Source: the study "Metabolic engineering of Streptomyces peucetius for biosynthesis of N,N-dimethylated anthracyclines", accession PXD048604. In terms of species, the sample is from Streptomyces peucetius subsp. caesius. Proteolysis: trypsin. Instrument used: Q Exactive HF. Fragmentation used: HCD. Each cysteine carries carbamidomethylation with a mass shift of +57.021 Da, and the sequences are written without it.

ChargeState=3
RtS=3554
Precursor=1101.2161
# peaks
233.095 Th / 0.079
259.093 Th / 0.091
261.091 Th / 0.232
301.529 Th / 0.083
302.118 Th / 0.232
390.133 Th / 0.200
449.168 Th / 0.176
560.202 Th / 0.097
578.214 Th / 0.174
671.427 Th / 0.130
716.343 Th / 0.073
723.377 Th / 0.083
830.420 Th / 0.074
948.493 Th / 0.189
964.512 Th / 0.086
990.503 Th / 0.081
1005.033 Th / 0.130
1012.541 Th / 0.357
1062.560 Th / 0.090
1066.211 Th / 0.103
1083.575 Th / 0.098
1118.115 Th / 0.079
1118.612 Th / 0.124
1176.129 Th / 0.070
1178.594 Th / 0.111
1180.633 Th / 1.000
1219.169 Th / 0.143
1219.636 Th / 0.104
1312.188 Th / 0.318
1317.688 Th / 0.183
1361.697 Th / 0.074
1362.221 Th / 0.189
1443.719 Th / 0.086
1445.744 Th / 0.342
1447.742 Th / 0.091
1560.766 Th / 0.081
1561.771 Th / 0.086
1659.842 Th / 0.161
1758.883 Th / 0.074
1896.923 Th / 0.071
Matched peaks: 1012.541 [y9]; 1083.575 [y10]; 1180.633 [y11]; 1317.688 [y12]; 1445.744 [y14]; 723.377 [y14++]; 1560.766 [y15]; 1659.842 [y16]; 830.420 [y16++]; 1758.883 [y17]; 948.493 [y18++]; 1005.033 [y19++]; 1118.115 [y21++]; 259.093 [EE internal]; 1118.612 [y21++ 13C]; 1561.771 [y15 13C]
Putative peptide: STM[Oxidation]EEVGDSDLILHVVDGAHPAPEEQLAAVR
Probability: 85%
PTMs: oxidation on M3
Formula: C140H225N39O51S
Calculated mass: 3300.5932 Da
Matched intensity: 51%
Bonds covered: 11 of 30
Protein match: GTPase HflX (hflX, A0ABY6ID03)
Measured neutral mass: 3300.626 Da
Residues the ladder does not order: S1-D10, G18-A19, P23-R31